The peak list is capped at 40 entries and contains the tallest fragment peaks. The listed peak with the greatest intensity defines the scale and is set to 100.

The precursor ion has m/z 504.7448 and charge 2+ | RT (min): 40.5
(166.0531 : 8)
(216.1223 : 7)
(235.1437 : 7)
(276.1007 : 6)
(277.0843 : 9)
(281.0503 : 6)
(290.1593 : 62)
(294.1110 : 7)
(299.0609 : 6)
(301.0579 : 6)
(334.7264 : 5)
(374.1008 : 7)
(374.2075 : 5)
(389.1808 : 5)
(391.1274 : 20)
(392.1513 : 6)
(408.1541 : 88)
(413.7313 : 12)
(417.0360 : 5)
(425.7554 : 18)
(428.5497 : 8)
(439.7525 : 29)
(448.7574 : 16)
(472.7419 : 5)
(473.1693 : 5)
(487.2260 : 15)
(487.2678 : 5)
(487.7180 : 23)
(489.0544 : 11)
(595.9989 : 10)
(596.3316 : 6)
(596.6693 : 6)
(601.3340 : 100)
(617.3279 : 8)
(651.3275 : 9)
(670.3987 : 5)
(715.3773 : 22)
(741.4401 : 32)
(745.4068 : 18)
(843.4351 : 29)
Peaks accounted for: 166.0531: y1 +M[+15.9949], 294.1110: y2 +Q, 408.1541: y3 +N, 374.2075: b3 +LPY, 601.3340: b5 +QV, 715.3773: b6 +N, 843.4351: b7 +Q, 276.1007: y2-H2O, 277.0843: y2-NH3, 391.1274: y3-NH3, 472.7419: prec-CH4SO²⁺, 389.1808: internal PYQ
Rank 1: LPYQVNQM[+15.9949]
Match probability: 0.99
PTMs: oxidation on M8
Monoisotopic mass: 1007.4746 Da
Mass error: +0.4 ppm
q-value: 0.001
Protein's organism: Homo sapiens
Neutral mass: 1007.475 Da

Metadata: Source species: Homo sapiens. Conditions of this sample: extract: HLA ligand immunoaffinity purification; method: Orbitrap Fusion Lumos DDA. Protease digestion: not performed. The data were collected using CID fragmentation.